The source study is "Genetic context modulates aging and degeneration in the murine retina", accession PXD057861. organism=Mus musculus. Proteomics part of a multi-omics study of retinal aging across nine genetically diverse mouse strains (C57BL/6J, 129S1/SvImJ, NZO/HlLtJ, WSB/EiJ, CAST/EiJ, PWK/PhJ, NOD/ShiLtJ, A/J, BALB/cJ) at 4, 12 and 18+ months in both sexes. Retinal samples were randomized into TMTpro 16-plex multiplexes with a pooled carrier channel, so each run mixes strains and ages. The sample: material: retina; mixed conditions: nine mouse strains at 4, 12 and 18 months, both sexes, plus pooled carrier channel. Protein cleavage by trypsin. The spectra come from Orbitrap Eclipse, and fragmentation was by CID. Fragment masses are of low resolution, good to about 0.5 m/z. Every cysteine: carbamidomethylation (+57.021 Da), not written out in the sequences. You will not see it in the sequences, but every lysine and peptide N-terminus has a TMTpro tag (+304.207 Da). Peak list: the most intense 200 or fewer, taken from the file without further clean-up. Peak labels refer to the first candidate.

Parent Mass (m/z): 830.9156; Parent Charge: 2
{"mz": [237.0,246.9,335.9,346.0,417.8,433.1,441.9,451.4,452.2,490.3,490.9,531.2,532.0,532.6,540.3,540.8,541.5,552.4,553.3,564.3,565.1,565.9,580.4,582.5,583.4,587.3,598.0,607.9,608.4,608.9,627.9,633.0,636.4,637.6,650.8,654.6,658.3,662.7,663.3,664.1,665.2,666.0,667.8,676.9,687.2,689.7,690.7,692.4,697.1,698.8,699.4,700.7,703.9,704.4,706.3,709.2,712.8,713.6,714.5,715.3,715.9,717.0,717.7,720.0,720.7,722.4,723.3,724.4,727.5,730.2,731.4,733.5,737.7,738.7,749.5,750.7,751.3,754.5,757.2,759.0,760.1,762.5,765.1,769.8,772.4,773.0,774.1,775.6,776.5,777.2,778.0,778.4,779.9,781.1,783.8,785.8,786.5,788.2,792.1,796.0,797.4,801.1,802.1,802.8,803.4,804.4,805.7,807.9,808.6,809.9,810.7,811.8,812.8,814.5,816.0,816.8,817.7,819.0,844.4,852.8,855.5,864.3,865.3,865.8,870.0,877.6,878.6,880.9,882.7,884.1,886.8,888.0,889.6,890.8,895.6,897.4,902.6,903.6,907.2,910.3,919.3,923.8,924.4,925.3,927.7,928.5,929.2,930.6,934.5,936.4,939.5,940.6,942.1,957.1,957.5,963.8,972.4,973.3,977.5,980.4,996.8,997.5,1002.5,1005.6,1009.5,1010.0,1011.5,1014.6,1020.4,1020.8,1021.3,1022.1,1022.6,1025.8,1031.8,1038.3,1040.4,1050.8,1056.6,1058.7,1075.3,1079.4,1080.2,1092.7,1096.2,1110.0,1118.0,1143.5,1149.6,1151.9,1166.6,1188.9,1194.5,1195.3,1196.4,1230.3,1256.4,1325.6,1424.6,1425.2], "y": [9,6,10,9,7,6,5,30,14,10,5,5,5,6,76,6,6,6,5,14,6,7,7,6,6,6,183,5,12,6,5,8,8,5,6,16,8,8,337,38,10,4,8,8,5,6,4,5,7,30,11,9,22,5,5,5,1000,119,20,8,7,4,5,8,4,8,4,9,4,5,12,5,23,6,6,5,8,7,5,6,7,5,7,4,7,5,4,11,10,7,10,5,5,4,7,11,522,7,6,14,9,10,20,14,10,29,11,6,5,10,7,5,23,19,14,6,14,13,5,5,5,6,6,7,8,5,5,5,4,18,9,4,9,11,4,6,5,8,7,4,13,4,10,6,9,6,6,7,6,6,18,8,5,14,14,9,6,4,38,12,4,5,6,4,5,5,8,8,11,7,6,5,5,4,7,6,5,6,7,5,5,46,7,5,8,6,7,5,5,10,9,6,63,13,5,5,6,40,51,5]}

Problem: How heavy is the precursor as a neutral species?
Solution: 1659.817 Da. Working: subtract the proton mass 1.00728 from the m/z, then multiply by 2.

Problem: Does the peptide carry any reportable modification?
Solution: Negative.

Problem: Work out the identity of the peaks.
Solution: b7 1079.4, b8 +D 1194.5, b8 2+ 598.0, b9 +M 1325.6, b10 +V 1424.6

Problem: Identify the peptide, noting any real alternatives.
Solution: FGVEQDVDMVFA
Match probability: 0.99